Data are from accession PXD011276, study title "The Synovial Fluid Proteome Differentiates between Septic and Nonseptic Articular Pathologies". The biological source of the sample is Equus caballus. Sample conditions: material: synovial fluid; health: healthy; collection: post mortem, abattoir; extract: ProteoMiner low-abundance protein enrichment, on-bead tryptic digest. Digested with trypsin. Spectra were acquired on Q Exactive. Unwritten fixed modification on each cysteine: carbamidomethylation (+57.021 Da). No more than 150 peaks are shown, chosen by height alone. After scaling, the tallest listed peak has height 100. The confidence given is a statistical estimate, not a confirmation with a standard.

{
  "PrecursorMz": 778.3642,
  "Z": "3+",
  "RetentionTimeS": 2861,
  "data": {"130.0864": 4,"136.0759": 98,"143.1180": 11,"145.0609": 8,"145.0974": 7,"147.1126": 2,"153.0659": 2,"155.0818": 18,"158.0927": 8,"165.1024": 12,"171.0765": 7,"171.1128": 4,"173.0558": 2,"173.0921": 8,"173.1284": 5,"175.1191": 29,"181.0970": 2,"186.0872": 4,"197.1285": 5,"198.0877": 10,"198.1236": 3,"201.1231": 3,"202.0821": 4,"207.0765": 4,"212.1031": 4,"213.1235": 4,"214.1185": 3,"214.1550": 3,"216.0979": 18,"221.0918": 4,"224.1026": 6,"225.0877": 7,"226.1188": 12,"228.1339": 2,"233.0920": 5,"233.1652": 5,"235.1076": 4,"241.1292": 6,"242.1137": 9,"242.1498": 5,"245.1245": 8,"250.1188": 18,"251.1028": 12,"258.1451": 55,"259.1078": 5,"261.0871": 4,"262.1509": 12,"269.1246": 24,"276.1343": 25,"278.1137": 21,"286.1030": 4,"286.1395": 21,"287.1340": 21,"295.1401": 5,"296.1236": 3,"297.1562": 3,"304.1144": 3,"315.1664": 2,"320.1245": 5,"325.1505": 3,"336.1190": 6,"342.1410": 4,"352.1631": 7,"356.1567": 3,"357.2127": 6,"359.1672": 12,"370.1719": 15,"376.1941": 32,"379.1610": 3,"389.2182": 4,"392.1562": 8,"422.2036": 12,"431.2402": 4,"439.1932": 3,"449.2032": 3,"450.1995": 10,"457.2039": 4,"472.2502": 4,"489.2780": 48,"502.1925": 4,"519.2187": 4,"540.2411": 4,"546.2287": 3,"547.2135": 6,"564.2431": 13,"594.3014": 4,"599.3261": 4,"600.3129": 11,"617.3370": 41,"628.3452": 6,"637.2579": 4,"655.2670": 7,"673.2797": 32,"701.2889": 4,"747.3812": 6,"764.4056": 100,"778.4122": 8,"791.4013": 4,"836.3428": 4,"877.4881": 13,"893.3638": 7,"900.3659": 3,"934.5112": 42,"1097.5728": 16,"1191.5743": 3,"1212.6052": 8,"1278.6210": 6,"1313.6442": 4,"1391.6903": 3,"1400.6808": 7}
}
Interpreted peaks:
y1	175.1191
y2	262.1509
y3	376.1941
y4	489.2780
y5	617.3370
y6	764.4056
y7	877.4881
y8	934.5112
y9	1097.5728
y10	1212.6052
y11	1313.6442
y12	1400.6808
b2	173.0921
b3	287.1340
b4	450.1995
b5	564.2431
y1-17	158.0927
y2-17	245.1245
y3-17	359.1672
y4-17	472.2502
y5-18	599.3261
y5-17	600.3129
y6-17	747.3812
b2-18	155.0818
b3-18	269.1246
b5-18	546.2287
b5-17	547.2135
b7-17	701.2889
a2	145.0974
a4	422.2036
internal GI-28	143.1180
internal GS	145.0609
internal GI	171.1128
internal TN-18	198.0877
internal NS	202.0821
internal NP	212.1031
internal QI-28	214.1550
internal TN	216.0979
internal YG	221.0918
internal PGS-18	224.1026
internal IN	228.1339
internal PGS	242.1137
internal QI	242.1498
internal NY-28	250.1188
internal FQ	276.1343
internal NY	278.1137
internal STD-18	286.1030
internal INS-18	297.1562
internal STD	304.1144
internal INS	315.1664
internal DYG	336.1190
internal NPGS	356.1567
internal PGSQ	370.1719
internal TNY	379.1610
internal IFQ	389.2182
internal NYN	392.1562
internal DYGI	449.2032
internal PGSQS	457.2039
imm. Y	136.0759
Peptide matches:
1. ATNYNPGSQSTDYGIFQINSR (confident)
Modified residues: none | Calculated monoisotopic mass: 2332.0720 Da | Precursor mass error: -0.5 ppm | Intensity explained: 71% | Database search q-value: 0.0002 | From protein: lysozyme (LYZ, F7CU94) | Protein's organism: Equus caballus | Observed mass: 2332.071 Da